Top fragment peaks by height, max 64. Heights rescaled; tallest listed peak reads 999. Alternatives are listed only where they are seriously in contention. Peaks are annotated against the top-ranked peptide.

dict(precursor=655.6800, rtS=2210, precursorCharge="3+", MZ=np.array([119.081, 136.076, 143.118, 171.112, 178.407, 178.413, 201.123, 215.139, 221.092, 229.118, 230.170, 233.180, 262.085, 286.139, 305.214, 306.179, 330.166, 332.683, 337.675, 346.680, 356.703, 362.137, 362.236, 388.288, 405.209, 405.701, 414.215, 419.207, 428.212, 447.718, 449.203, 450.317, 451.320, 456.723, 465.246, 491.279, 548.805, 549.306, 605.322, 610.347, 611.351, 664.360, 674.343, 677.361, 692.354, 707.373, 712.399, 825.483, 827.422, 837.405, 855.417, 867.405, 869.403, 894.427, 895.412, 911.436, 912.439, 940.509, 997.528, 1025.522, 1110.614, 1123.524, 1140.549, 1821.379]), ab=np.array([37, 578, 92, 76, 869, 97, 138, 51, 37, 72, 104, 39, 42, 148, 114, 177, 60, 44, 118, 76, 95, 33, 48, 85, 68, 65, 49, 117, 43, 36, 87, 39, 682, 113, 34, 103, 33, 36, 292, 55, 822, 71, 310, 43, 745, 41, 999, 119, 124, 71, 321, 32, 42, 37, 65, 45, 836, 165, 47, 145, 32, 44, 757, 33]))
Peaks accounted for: y(1) (451.320) | y(2) (611.351) | y(2)(2+) (306.179) | y(3) (712.399) | y(3)(2+) (356.703) | y(4) (825.483) | y(5) (940.509) | y(7) (1110.614) | b(1) (362.236) | b(2) (491.279) | b(3) (605.322) | b(4) (692.354) | b(5) (855.417) | b(6) (912.439) | b(7) (1025.522) | b(8) (1140.549) | b(4)-H2O (674.343) | b(5)-H2O (837.405) | b(6)-H2O (894.427) | b(6)-NH3 (895.412) | b(8)-NH3 (1123.524) | a(4) (664.360) | a(5) (827.422) | a(7) (997.528) | int(GL-CO) (143.118) | int(GL) (171.112) | int(LD-CO) (201.123) | int(IT) (215.139) | int(YG) (221.092) | int(LD) (229.118) | int(TC[Carbamidomethyl]) (262.085) | int(GLD) (286.139) | int(DIT) (330.166) | int(YGLD) (449.203) | immonium Y (136.076) | tag ion (305.214)
What it could be:
1. [TMTpro]-GENSYGLDITC[Carbamidomethyl]K[TMTpro] | very high, 99%
Monoisotopic mass: 1964.0170 Da; Precursor mass error: +0.6 ppm; Intensity explained: 78%; Bonds covered: 11 of 11; From protein: Myotubularin (MTM1, Q13496); Location: 103-114; Measured neutral mass: 1964.018 Da

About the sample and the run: The sample was obtained from Homo sapiens. The sample: strain: HCT116; material: cell lysate; extract: soluble fraction after 48-58 °C heat gradient; multiplexed treatments: water control, O-acetyl-ADP-ribose, ADP-ribose, nicotinamide, NAD, AMP (1 mM each). The protease used was trypsin. Mass spectrometer Orbitrap Fusion Lumos, fragmentation HCD.